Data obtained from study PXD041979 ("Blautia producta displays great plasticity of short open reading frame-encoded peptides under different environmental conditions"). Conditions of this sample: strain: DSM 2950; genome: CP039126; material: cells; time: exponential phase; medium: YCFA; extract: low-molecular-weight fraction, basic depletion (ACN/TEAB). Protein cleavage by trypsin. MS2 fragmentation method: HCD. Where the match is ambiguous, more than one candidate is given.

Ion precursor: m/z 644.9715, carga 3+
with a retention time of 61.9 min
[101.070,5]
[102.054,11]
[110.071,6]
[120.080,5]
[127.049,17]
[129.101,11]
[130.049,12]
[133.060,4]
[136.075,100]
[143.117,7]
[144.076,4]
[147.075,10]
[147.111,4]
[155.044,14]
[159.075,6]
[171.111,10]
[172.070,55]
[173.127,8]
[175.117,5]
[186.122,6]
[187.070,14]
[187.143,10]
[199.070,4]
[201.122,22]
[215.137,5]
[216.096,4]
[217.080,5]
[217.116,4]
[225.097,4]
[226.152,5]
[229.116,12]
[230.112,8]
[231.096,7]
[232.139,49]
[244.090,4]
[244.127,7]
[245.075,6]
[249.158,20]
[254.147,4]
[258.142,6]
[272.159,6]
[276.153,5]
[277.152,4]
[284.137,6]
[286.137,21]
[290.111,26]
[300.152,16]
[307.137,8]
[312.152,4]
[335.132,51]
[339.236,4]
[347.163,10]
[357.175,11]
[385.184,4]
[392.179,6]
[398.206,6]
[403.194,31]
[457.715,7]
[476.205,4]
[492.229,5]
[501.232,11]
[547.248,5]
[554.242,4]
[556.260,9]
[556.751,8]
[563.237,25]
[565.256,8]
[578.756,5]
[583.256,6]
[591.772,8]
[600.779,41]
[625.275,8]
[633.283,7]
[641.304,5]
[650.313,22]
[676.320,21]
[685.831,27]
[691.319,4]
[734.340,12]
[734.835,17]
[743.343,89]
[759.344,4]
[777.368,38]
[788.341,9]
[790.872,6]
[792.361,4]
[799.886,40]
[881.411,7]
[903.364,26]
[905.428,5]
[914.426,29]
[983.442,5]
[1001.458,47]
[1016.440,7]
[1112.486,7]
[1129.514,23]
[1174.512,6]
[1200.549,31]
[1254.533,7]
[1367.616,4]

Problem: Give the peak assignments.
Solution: imm. Q 101.070 | imm. E 102.054 | imm. H 110.071 | imm. Y 136.075 | a2 144.076 | b2-NH3 155.044 | int. DA-CO 159.075 | b2 172.070 | int. IS-CO 173.127 | y1 175.117 | int. DA 187.070 | int. TI-CO 187.143 | int. SE-H2O 199.070 | int. IS 201.122 | int. TI 215.137 | int. QS 216.096 | int. SE 217.080 | int. SH 225.097 | int. ID 229.116 | y2 232.139 | int. ED 245.075 | int. YI-CO 249.158 | int. YI 277.152 | int. DAV 286.137 | int. IDA 300.152 | a3 307.137 | b3 335.132 | y3 347.163 | int. DAVA 357.175 | int. YID 392.179 | y8++ 457.715 | y4 476.205 | y9-H2O++ 492.229 | y9++ 501.232 | y10-H2O++ 556.260 | y10-NH3++ 556.751 | b5 563.237 | y10++ 565.256 | y11-H2O++ 591.772 | y11++ 600.779 | y12-H2O++ 641.304 | y12++ 650.313 | y6 676.320 | b13++ 685.831 | y14-H2O++ 734.340 | y14-NH3++ 734.835 | y14++ 743.343 | y7 777.368 | y15-H2O++ 790.872 | y15++ 799.886 | y16++ 881.411 | y8 914.426 | y9-H2O 983.442 | y9 1001.458 | y10-NH3 1112.486 | y10 1129.514 | y11 1200.549

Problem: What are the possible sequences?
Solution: GNYIDAVAQSHTISEDGR, probability 0.99
Probably mixed in: LGTIDYAYDEK (2+), giving y1 147.111 | b2 171.111 | b3 272.159 | y2 276.153 | y4 554.242 | y5 625.275 | y6 788.341 | y7 903.364 | y10 1174.512